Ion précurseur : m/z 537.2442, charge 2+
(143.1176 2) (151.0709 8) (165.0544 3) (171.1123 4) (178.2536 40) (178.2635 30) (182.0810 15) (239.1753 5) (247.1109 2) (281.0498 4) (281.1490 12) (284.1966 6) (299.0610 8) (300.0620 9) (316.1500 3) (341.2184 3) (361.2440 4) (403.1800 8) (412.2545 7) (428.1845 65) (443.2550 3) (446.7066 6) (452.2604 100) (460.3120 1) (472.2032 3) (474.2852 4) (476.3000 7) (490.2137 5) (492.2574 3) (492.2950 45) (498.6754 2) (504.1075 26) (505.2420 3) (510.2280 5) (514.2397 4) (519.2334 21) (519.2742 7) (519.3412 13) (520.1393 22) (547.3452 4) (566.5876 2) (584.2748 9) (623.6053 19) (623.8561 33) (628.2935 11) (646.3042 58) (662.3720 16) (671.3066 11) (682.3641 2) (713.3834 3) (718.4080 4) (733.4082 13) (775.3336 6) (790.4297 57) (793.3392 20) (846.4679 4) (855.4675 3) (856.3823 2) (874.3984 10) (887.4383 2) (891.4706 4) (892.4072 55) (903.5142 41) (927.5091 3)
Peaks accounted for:
182.0810	y1+ +Y
281.1490	y2+ +V
428.1845	y3+ +M(ox)
584.2748	y5+ +GV
671.3066	y6+ +S
316.1500	b3+ +ISD
403.1800	b4+ +S
490.2137	b5+ +S
646.3042	b7+ +GV
793.3392	b8+ +M(ox)
892.4072	b9+ +V
472.2032	b5-H2O+
628.2935	b7-H2O+
775.3336	b8-H2O+
874.3984	b9-H2O+
505.2420	p-CH4SO++
Peptide call: ISDSSGVM(ox)VY (confidence 99%)
PTMs: oxidation on M8 | Elemental formula: C45H72N10O18S | Error: -0.8 ppm | Matched intensity: 32% | Bonds covered: 6 of 9 | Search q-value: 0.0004 | Source protein: Dystrobrevin alpha (DTNA, Q9Y4J8) | Species: Homo sapiens | Precursor neutral mass: 1072.474 Da
Probably mixed in: AVIGADSVTLK (2+), giving b2+ 171.1123, b3+ 284.1966, b4+ 341.2184, y3+ 361.2440, b5+ 412.2545, y4+ 460.3120, y5+ 547.3452, y6+ 662.3720, b8+ 713.3834, y7+ 733.4082, y8+ 790.4297, y9+ 903.5142, b10+ 927.5091

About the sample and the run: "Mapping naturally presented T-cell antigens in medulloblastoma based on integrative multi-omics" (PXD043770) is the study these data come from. Material from Homo sapiens was analysed. The sample: material: brain tumor tissue; clinical group: medulloblastoma; extract: HLA class I immunoprecipitation (W6/32). Keep in mind that nobody digested this sample with a protease before measuring it. The instrument was Orbitrap Fusion Lumos, and the fragmentation method was CID.